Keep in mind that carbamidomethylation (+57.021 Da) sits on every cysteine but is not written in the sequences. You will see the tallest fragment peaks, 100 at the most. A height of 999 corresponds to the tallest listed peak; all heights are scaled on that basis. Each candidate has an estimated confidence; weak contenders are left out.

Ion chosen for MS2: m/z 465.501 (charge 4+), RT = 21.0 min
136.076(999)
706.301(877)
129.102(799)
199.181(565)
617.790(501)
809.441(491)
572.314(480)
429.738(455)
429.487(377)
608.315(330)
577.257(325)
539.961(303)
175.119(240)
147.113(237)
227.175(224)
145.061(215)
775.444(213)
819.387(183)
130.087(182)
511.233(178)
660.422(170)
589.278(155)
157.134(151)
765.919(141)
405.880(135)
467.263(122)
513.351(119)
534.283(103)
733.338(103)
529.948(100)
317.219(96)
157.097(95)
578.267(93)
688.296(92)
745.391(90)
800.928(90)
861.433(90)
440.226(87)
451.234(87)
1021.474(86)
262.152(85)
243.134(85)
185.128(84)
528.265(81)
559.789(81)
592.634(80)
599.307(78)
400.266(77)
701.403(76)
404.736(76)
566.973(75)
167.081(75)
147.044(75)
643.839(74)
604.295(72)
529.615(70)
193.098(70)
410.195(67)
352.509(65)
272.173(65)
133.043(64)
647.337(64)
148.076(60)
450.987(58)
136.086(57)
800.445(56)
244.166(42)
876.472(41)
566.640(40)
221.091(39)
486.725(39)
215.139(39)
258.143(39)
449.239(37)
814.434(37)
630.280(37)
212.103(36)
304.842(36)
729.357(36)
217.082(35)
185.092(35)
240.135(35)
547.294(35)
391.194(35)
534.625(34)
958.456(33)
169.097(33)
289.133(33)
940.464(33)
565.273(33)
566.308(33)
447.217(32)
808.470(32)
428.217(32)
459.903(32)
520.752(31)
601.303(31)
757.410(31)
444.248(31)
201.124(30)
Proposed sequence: GSPSEVRENKDFIRPK (high, 99%)
Modifications: none
Elemental formula: C80H131N25O26
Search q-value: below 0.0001
Protein: Serine/threonine-protein kinase DCLK1 (DCLK1, O15075)
Location: 171-186
Annotated peaks: y1-H2O+ (129.10) | y1-NH3+ (130.09) | b2+ (145.06) | y1+ (147.11) | y2+ (244.17) | y3+ (400.27) | y14++++ (429.49) | y14++++ 13C (429.74) | y4+ (513.35) | y13+++ (539.96) | y14+++ (572.31) | y5+ (660.42) | y11++ (701.40) | y12-NH3++ (757.41) | y12++ (765.92) | y6+ (775.44) | y13-NH3++ (800.93) | y13++ (809.44)

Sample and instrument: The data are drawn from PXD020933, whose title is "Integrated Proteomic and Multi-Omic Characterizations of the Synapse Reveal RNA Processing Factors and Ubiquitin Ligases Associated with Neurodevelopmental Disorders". The study covers Homo sapiens and Mus musculus. The study maps the composition of the excitatory synapse by proteomics of postsynaptic density (PSD) preparations from human iPSC-derived induced neurons and third-trimester fetal human cortex. It also maps the interactors of the neurodevelopmental disorder proteins CUL3 and DDX3X by immunoprecipitation from adult mouse cortex, with IgG as control. Recorded for this sample: strain: hiPSC-derived induced neurons; material: induced neurons; time: 3 weeks; extract: postsynaptic density fraction. Proteins were proteolysed with trypsin. Acquisition details: instrument Q Exactive, fragmentation HCD.